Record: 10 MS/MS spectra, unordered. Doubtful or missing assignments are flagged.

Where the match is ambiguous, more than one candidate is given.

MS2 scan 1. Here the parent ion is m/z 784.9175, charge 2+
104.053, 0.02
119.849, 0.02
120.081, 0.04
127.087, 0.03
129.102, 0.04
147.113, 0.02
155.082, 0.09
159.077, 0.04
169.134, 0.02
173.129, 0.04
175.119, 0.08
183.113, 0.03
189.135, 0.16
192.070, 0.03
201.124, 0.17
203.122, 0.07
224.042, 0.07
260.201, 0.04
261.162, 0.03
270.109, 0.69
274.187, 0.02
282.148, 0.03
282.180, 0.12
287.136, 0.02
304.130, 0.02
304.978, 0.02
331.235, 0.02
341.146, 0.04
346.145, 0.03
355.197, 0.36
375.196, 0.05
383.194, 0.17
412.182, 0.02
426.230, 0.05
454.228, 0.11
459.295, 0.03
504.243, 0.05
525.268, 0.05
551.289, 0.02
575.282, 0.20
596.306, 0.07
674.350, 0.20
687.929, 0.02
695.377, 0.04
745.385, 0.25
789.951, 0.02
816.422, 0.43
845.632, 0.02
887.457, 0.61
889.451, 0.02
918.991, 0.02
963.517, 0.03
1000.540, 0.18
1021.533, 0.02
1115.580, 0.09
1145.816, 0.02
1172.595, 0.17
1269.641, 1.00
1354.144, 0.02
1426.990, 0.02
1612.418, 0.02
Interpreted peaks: 175.119: y1; 375.196: y3; 504.243: y4; 575.282: y5; 674.350: y6; 745.385: y7; 816.422: y8; 887.457: y9; 1000.540: y10; 1115.580: y11; 1172.595: y12; 1269.641: y13; 201.124: b2; 287.136: y2-17; 183.113: b2-18; 282.180: b3-18; 551.289: b6-18; 173.129: a2; 127.087: int(PG-28); 155.082: int(PG); 270.109: int(PGD); 383.194: int(PGDI); 454.228: int(PGDIA); 525.268: int(PGDIAA)
Putative IDs: {"LSVPGDIAAAVAEAD[Methyl]R": "likely", "LSVPGDIAAAVAEADR[Methyl]": "long shot"}
The peaks do not settle the modification site.

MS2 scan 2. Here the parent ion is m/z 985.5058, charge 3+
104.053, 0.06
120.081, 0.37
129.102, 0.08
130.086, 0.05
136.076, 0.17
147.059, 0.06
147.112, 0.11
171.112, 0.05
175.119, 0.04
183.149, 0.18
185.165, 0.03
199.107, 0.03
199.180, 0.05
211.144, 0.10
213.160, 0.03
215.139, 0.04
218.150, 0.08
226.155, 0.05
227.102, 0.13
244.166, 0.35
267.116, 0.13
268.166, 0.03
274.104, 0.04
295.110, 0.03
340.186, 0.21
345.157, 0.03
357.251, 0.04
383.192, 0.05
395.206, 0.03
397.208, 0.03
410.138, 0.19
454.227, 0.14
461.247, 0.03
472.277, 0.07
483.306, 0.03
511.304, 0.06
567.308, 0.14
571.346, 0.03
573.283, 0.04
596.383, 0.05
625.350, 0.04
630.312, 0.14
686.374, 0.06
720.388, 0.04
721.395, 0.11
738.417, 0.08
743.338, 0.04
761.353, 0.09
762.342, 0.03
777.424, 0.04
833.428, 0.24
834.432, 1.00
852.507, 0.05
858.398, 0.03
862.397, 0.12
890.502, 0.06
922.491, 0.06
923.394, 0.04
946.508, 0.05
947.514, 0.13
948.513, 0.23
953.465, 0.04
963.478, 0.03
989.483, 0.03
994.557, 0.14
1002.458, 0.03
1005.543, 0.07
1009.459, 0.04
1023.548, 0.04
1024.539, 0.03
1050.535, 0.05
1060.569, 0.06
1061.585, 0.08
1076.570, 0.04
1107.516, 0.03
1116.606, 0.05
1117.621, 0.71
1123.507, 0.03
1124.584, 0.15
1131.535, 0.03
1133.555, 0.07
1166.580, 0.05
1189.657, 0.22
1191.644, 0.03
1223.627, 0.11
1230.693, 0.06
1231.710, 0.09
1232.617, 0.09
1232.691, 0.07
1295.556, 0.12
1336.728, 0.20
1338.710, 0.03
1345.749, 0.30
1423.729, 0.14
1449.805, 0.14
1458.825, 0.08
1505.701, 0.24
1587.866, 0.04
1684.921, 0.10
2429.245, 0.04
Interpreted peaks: 147.112: y1; 218.150: y2; 573.283: y5; 630.312: y6; 761.353: y7; 862.397: y8; 1009.459: y9; 1123.507: y10; 1295.556: y12; 1505.701: y14; 777.424: b7; 890.502: b8; 1005.543: b9; 1189.657: b11; 1336.728: b12; 1449.805: b13; 129.102: y1-18; 130.086: y1-17; 743.338: y7-18; 199.180: a2; 268.166: int(PIG); 383.192: int(PIGD); 104.053: Imm-M; 120.081: Imm-F
Putative IDs: {"LIGELNHIDLAFLPIGDNFTMGPE[Methyl]DAK": "toss-up", "LIGELNHIDLAFLPIGDNFTMGPED[Methyl]AK": "long shot"}
The peaks do not settle the modification site.

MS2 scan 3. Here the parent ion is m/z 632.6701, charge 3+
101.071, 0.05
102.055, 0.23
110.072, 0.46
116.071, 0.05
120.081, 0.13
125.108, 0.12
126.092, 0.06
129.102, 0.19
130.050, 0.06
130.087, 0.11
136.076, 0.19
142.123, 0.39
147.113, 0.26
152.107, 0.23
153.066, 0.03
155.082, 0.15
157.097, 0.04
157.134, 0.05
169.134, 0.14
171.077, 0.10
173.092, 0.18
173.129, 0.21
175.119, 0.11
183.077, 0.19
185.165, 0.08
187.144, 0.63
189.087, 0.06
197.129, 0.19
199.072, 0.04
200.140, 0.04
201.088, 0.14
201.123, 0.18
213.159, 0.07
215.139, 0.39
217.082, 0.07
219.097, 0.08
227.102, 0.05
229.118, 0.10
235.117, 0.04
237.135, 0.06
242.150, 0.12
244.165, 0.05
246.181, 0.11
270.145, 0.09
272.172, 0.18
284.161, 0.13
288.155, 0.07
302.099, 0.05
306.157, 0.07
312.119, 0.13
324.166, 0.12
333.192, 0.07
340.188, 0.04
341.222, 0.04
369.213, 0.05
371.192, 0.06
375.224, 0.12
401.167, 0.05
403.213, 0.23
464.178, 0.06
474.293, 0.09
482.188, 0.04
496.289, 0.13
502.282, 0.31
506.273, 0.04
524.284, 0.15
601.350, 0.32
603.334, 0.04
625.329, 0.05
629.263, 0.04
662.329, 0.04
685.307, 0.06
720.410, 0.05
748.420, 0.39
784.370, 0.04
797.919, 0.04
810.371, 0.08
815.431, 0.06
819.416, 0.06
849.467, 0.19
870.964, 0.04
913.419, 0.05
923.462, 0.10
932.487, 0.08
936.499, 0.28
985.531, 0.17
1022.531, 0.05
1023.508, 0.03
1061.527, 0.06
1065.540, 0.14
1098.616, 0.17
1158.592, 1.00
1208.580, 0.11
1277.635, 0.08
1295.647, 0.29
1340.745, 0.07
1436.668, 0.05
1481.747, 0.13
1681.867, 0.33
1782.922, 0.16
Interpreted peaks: none
Putative IDs: unassigned

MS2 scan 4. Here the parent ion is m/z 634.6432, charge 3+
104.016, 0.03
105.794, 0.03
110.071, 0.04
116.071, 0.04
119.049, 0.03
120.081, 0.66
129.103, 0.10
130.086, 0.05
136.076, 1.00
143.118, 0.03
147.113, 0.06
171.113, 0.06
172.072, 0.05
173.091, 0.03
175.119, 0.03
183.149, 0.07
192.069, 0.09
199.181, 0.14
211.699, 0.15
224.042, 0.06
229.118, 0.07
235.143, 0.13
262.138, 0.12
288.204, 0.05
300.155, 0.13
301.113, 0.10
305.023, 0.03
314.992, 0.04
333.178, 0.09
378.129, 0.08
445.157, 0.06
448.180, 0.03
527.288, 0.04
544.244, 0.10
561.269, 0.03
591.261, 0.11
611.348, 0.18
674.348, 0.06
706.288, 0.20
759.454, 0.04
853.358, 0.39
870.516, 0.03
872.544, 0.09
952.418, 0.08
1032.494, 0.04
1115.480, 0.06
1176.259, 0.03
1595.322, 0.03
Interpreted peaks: none
Putative IDs: unknown

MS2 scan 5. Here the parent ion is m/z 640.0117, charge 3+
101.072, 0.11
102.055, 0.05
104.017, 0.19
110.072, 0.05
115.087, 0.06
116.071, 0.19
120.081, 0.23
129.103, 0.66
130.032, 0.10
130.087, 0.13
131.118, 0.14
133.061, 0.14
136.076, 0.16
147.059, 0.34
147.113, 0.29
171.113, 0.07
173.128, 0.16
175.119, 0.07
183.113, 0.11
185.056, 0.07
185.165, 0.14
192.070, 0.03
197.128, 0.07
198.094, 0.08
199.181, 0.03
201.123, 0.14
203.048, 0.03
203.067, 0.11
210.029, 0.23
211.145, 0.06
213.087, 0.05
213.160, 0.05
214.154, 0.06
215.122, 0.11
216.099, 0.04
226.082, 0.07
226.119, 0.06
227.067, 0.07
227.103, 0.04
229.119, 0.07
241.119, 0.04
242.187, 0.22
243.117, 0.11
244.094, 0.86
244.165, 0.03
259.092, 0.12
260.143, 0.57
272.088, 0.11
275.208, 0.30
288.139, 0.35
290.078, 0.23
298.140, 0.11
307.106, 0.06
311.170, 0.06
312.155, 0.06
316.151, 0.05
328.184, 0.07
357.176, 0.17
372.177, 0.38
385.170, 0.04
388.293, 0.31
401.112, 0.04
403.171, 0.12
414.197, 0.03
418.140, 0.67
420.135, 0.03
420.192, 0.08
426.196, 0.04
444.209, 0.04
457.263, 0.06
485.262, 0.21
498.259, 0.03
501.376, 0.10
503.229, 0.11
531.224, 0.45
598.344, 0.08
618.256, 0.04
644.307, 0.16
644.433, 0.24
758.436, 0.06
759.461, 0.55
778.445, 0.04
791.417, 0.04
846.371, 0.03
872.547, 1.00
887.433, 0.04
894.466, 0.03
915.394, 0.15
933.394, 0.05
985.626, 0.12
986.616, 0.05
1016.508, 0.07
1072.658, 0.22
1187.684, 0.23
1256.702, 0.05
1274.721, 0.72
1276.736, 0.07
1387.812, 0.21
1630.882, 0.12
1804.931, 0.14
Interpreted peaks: 147.113: y1; 275.208: y2; 388.293: y3; 501.376: y4; 644.433: y5; 759.461: y6; 872.547: y7; 985.626: y8; 1072.658: y9; 1187.684: y10; 1274.721: y11; 1387.812: y12; 758.436: y13^2; 1630.882: y14; 1804.931: y15; 288.139: b2; 403.171: b3; 531.224: b4; 644.307: b5; 846.371: b7; 933.394: b8; 129.103: y1-18; 130.087: y1-17; 1256.702: y11-18; 894.466: y15-17^2; 915.394: b8-18; 260.143: a2; 503.229: a4; 173.128: int(IS-28); 183.113: int(IS-18); 185.056: int(SD-18); 201.123: int(IS); 203.067: int(SD); 216.099: int(DQ-28); 229.119: int(LD); 242.187: int(LK); 244.094: int(DQ); 259.092: int(DE[+14.0157]); 290.078: int(C[+71.0371]D); 298.140: int(ISD-18); 316.151: int(ISD); 357.176: int(DQI); 372.177: int(LDE[+14.0157]); 418.140: int(C[+71.0371]DQ); 444.209: int(DQIS); 485.262: int(ILDE[+14.0157]); 101.072: Imm-Q
Putative IDs: {"IC[+71.0371]DQISDSILDE[+14.0157]ILKK": "toss-up"}

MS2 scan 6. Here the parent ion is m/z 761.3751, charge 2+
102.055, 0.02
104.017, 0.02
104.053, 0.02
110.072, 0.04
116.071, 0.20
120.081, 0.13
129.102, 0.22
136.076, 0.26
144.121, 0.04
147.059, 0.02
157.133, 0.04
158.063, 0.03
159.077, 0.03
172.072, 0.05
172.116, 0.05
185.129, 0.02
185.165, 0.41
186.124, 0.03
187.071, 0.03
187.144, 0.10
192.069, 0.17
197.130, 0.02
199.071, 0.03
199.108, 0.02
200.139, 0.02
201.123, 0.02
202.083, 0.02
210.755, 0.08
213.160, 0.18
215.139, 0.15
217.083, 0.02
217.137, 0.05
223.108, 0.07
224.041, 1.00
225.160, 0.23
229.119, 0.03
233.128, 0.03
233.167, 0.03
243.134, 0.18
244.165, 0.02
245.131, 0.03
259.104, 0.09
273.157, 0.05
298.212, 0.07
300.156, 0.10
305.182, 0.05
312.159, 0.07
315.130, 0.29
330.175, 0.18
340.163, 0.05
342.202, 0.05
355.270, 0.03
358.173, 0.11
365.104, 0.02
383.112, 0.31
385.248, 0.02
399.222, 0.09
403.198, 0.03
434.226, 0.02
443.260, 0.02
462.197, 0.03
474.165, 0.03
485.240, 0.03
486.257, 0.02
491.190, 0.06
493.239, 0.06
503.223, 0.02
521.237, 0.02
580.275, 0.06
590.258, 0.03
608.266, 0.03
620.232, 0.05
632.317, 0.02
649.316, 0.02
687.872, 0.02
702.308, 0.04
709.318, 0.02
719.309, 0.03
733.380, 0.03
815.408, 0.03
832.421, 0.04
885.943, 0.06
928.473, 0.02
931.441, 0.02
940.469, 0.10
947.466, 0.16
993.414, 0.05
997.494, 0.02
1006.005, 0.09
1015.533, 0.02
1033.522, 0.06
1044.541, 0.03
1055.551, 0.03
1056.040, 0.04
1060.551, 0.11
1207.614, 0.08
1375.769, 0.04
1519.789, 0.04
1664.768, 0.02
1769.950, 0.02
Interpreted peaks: 632.317: y5; 733.380: y6; 947.466: y8; 1060.551: y9; 1207.614: y10; 172.072: b2; 315.130: b3; 462.197: b4; 129.102: y1-18; 815.408: y7-17; 120.081: Imm-F
Putative IDs: {"NGE[Methyl]FIDVTNE[Methyl]DLK": "long shot", "NGE[Methyl]FIDVTNED[Methyl]LK": "long shot"}
The peaks do not settle the modification site.

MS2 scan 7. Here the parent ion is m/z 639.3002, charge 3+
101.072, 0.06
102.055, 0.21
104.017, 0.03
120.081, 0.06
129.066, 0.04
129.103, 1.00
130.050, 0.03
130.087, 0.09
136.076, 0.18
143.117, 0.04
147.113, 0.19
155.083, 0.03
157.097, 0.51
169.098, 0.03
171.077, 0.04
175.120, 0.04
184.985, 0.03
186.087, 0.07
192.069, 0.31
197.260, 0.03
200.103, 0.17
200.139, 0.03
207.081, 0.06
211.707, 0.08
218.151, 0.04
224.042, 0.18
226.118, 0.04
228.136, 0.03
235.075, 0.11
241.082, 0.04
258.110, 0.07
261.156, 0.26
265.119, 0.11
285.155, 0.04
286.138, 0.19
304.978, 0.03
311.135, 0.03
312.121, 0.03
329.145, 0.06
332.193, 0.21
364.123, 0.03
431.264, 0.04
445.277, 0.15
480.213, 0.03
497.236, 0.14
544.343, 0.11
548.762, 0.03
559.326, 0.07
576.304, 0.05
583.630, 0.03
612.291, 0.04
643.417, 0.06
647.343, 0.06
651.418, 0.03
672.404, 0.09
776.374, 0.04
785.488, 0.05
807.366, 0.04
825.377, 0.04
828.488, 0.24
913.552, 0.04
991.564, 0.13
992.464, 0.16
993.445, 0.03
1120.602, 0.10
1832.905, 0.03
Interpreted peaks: 147.113: y1; 218.151: y2; 576.304: y5; 647.343: y6; 776.374: y7; 992.464: y9; 200.103: b2; 329.145: b3; 497.236: b5; 825.377: b8; 129.103: y1-18; 130.087: y1-17; 200.139: y2-18; 311.135: b3-18; 312.121: b3-17; 480.213: b5-17; 807.366: b8-18; 101.072: a1; 102.055: Imm-E
Putative IDs: {"QAEPAAQEVSEEAQSE[Methyl]AK": "very likely"}
Calculated monoisotopic mass: 1914.8807 Da | Intensity explained: 37%

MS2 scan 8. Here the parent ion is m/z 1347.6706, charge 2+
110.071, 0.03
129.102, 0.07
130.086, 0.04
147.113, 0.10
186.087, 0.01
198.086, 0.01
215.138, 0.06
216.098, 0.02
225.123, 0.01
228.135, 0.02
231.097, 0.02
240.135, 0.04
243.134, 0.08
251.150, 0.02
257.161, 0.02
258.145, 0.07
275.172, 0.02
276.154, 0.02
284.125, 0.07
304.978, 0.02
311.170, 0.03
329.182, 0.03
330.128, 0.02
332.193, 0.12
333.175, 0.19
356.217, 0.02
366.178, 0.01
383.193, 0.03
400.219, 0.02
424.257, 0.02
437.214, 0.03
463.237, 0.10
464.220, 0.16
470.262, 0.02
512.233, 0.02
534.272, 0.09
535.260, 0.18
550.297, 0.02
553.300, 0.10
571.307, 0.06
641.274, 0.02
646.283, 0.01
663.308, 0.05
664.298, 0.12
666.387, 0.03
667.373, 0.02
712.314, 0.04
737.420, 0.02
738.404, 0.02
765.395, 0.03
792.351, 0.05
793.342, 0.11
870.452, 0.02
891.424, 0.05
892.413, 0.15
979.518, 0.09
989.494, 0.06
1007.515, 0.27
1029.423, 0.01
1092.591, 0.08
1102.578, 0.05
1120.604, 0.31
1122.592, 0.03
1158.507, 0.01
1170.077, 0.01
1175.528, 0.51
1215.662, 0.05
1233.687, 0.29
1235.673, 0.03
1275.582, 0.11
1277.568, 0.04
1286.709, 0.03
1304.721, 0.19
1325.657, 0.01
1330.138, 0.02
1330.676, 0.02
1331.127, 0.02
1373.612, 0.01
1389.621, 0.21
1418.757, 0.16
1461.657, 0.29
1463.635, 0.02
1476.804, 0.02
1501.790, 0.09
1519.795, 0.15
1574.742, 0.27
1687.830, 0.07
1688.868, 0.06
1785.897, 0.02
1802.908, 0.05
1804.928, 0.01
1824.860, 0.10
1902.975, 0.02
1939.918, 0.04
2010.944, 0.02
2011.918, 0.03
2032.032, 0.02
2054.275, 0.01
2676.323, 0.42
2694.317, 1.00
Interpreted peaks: none
Putative IDs: no confident match

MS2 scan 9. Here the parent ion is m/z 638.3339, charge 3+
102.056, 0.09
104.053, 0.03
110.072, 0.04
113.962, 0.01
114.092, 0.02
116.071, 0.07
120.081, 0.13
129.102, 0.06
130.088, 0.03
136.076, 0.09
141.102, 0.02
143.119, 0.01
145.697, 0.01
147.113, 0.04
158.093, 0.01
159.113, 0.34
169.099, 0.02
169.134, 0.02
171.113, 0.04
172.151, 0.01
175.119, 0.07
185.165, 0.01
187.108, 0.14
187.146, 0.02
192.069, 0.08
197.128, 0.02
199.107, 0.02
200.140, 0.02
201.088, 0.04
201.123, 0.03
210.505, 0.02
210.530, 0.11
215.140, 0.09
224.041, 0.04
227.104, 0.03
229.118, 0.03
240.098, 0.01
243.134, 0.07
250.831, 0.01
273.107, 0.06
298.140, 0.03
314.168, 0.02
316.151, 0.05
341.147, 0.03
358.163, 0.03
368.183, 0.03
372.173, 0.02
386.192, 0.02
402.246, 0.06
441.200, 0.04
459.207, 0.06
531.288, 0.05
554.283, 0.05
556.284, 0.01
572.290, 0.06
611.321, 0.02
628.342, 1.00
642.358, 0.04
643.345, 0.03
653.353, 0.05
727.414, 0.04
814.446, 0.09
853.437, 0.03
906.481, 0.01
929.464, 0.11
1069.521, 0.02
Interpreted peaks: none
Putative IDs: not identified

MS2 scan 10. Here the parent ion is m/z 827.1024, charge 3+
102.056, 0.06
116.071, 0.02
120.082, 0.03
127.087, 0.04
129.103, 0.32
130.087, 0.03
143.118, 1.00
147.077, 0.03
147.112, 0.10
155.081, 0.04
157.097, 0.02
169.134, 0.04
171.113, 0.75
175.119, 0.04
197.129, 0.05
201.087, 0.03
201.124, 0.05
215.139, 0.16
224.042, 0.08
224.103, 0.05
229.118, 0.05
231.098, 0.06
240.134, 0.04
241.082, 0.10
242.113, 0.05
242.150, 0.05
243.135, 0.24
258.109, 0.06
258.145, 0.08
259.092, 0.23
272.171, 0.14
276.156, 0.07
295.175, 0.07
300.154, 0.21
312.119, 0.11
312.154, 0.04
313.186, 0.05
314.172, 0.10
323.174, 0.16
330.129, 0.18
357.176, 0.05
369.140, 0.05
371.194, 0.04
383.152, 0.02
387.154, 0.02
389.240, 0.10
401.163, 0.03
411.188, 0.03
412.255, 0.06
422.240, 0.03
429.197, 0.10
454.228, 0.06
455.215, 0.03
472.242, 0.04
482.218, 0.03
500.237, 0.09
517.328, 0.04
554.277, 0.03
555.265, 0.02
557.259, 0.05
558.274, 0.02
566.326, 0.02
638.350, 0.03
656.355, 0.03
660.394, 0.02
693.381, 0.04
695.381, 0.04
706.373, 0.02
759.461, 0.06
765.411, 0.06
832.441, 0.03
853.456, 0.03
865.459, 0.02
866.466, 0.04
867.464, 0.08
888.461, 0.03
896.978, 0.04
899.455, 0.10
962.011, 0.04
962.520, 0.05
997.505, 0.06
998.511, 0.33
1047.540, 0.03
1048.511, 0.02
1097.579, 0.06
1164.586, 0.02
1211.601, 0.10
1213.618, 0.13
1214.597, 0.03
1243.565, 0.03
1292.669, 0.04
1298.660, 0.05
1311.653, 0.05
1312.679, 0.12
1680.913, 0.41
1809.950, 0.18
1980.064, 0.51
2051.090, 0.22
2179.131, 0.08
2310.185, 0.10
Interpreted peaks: 147.112: y1; 276.156: y2; 389.240: y3; 517.328: y4; 660.394: y5; 759.461: y6; 1680.913: y14; 1809.950: y15; 962.011: y16^2; 1980.064: y17; 2051.090: y18; 171.113: b2; 300.154: b3; 429.197: b4; 500.237: b5; 557.259: b6; 129.103: y1-18; 130.087: y1-17; 258.145: y2-18; 832.441: y14-17^2; 896.978: y15-17^2; 411.188: b4-18; 482.218: b5-18; 143.118: a2; 472.242: a5; 169.134: int(PV-28); 197.129: int(PV); 201.087: int(EA); 201.124: int(VE-28); 215.139: int(IE-28); 229.118: int(VE); 231.098: int(EE-28); 241.082: int(EE-18); 242.150: int(AGI); 243.135: int(IE); 258.109: int(EAG); 259.092: int(EE); 312.119: int(EEA-18); 312.154: int(PVD); 330.129: int(EEA); 371.194: int(EAGI); 455.215: int(PEID); 554.277: int(PEIDV); 102.056: Imm-E; 962.520: y16^2+i
Putative IDs: {"AVEEAGIEPVDRPEIDVE[Methyl]KIEK": "very likely"}
Calculated monoisotopic mass: 2478.2853 Da | Intensity explained: 67%

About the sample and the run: Species of origin: Bacillus subtilis subsp. subtilis str. 168. The digest was prepared with trypsin. Instrument: Q Exactive.